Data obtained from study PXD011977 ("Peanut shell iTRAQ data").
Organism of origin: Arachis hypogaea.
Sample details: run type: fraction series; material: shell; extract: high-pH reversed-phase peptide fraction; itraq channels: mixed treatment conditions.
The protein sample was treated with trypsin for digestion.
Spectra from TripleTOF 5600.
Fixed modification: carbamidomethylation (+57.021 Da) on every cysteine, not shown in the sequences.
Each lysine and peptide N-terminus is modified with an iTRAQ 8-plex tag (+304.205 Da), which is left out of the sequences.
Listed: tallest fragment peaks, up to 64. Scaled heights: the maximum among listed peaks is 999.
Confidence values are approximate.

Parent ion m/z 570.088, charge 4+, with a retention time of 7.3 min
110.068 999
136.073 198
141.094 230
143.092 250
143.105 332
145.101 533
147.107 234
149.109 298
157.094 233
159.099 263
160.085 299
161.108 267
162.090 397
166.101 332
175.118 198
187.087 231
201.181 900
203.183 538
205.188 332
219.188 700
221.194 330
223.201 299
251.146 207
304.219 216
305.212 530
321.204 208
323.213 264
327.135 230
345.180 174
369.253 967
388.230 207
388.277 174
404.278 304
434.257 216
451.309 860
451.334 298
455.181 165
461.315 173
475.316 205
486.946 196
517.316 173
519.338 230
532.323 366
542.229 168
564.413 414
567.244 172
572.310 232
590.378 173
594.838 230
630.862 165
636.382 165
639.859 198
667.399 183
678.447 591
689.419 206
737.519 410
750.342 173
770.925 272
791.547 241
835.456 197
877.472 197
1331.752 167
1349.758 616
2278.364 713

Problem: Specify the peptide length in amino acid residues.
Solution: The peptide is 12 residues long.

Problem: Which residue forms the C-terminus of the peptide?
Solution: Lysine, K.

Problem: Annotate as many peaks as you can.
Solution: 564.413 y2 +LK, 678.447 y3 +N, 770.925 y11^2, 737.519 b1 +K, 532.323 b4^2 +PND, 639.859 b6^2 +QS, 1349.758 b7 +A, 630.862 b6-18^2, 1331.752 b7-18, 305.212 intact tag

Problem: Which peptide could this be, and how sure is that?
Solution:
  KPNDQSAHINLK	high, 99%

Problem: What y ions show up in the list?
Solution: y2, y3 and y11.

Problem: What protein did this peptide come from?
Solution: Ubiquitin-like domain-containing protein (Ahy_A07g031648, A0A445C4N3), residues 7 to 18 (shared; other genes: 2).

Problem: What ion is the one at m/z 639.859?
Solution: The ion at m/z 639.859 is b6^2, corresponding to the first 6 residues (KPNDQS), charge 2+.

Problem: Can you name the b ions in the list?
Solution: b1, b4, b6 and b7.